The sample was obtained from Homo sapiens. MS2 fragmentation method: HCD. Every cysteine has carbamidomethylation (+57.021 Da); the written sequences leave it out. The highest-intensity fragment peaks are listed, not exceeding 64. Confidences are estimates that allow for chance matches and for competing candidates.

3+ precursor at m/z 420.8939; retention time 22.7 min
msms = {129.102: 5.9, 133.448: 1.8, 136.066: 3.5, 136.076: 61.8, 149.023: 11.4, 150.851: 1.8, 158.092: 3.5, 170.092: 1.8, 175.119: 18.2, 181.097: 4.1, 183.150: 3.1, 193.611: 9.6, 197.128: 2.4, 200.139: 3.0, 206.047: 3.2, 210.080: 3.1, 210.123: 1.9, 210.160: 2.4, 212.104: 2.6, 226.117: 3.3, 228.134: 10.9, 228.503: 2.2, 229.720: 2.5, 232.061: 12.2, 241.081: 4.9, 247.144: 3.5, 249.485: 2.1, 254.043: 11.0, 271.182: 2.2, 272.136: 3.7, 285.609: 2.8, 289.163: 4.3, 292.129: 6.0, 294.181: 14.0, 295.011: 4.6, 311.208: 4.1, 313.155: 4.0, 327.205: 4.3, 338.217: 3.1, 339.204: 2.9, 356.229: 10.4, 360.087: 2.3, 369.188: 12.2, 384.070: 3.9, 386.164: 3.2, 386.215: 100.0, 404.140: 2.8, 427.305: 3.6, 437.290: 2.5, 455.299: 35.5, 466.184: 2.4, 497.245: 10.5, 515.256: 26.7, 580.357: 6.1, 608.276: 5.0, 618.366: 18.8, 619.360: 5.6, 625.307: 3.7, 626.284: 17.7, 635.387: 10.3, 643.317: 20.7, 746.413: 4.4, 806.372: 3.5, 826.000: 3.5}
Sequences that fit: {"KVQVYQEPNR": "99%"}
Monoisotopic mass: 1259.6622 Da
Error: -1.9 ppm
Cleavages seen: 7 of 9
Protein match: Phosphoribosyl pyrophosphate synthase-associated protein 2 (PRPSAP2, O60256)
Position in protein: 48-57
Protein's organism: Homo sapiens
Observed mass: 1259.660 Da
Ion assignments: 386.215 y3, 136.076 immonium Y, 455.299 b4, 515.256 y4, 643.317 y5, 618.366 b5, 175.119 y1, 626.284 y5-NH3, 369.188 y3-NH3, 228.134 int. VQ, 497.245 y4-H2O, 356.229 b3, 193.611 y3²⁺, 292.129 int. YQ, 746.413 b6, 289.163 y2, 327.205 int. VQV, 313.155 y5-H2O²⁺, 272.136 y2-NH3, 625.307 y5-H2O, 427.305 a4, 806.372 y6, 158.092 y1-NH3, 338.217 b3-H2O, 200.139 int. VQ-CO, 339.204 b3-NH3, 212.104 int. PN, 437.290 b4-H2O, 210.160 b2-H2O